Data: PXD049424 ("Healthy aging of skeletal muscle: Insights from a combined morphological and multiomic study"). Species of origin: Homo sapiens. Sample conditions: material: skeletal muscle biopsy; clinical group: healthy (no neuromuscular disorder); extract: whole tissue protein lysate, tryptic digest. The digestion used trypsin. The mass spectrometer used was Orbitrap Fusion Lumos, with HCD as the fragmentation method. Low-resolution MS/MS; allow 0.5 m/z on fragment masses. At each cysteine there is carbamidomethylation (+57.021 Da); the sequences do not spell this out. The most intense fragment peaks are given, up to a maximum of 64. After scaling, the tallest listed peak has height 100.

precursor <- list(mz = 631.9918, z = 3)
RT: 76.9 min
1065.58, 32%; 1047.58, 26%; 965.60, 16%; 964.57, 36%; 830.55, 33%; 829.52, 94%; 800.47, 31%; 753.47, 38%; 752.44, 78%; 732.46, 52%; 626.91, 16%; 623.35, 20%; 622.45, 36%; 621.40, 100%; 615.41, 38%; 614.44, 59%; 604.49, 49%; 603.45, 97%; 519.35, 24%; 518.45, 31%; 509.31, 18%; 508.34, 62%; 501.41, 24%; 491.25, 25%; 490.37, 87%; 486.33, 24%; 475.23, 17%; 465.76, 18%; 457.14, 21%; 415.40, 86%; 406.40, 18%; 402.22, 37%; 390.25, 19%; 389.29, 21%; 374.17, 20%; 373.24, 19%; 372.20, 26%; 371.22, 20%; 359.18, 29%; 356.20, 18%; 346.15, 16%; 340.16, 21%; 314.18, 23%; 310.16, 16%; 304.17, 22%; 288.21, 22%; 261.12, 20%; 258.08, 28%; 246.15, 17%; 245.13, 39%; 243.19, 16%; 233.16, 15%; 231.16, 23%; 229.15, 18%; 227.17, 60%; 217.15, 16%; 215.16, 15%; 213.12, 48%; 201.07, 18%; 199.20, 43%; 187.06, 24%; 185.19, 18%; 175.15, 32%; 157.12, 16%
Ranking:
* (+27.99)-TQIHIMPDTPEIMLAR: 60%
* T(+27.99)QIHIMPDTPEIMLAR: 15%
Localization is not certain.
Peak annotations, assuming the first: 175.15 y1, 359.18 y3, 490.37 y4, 603.45 y5, 732.46 y6, 829.52 y7, 415.40 y7++, 465.76 y8++, 258.08 b2, 371.22 b3, 508.34 b4, 621.40 b5, 752.44 b6, 964.57 b8, 1065.58 b9, 157.12 y1-H2O, 229.15 y2-NH3, 1047.58 b9-H2O, 509.31 b4 iso1, 604.49 y5 iso1, 622.45 b5 iso1, 753.47 b6 iso1, 830.55 y7 iso1, 965.60 b8 iso1